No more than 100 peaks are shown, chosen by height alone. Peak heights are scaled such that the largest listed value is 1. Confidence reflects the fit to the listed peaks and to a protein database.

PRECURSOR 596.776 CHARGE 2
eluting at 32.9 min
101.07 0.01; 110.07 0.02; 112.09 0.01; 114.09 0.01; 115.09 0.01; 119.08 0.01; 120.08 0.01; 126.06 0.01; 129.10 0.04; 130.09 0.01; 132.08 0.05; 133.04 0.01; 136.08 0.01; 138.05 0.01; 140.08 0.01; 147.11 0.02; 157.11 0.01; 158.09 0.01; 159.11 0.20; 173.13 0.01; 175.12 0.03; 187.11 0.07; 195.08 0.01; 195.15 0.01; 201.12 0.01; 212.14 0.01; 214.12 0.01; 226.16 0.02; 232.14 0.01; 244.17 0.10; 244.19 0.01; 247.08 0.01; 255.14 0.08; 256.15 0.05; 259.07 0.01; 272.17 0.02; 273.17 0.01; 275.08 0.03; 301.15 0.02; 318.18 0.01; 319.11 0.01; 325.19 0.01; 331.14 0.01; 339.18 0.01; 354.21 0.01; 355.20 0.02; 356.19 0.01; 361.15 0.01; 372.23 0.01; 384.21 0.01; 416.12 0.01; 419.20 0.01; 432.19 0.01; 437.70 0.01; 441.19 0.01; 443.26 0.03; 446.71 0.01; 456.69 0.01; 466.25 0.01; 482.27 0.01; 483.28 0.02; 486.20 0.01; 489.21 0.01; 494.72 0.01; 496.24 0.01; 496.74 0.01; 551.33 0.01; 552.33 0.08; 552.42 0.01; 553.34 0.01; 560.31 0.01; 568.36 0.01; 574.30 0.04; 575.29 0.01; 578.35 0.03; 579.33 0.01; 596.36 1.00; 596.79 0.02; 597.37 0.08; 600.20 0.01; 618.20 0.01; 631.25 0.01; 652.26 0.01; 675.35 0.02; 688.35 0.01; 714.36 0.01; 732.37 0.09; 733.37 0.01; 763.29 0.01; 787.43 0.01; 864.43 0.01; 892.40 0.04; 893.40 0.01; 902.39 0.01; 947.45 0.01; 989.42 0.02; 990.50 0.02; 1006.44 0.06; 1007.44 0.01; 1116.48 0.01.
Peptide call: SVNC(cam)GTMAQPK
Assignment confidence: 0.99
Mods: carbamidomethylation on C4 | Intensity explained: 33% | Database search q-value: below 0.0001 | Taxon: Mus musculus | Measured neutral mass: 1191.537 Da
Explained peaks: 101.07 imm. Q; 129.10 y1-H2O; 130.09 y1-NH3; 133.04 imm. C(cam); 147.11 y1; 159.11 a2; 187.11 b2; 214.12 internal VN; 226.16 y2-H2O; 244.17 y2; 247.08 internal NC(cam)-CO; 275.08 internal NC(cam); 301.15 b3; 319.11 internal C(cam)GT; 331.14 internal MAQ; 354.21 y3-H2O; 355.20 y3-NH3; 361.15 internal GTMA; 372.23 y3; 432.19 internal TMAQ; 437.70 y8-H2O^2; 443.26 y4; 446.71 y8^2; 494.72 y9-H2O^2; 574.30 y5; 675.35 y6; 714.36 y7-H2O; 732.37 y7; 733.37 y7 isotope; 892.40 y8; 893.40 y8 isotope; 989.42 y9-NH3; 1006.44 y9; 1007.44 y9 isotope

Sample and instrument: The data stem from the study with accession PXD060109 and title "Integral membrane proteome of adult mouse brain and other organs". Sample species: Mus musculus. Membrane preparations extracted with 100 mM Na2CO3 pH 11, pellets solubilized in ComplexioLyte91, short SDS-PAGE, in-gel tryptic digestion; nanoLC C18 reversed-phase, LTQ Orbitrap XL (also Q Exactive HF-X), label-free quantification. Experimental condition: genotype: wild type; material: forebrain; extract: integral membrane fraction (carbonate-extracted); time: adult. Enzymatic digestion was performed using trypsin.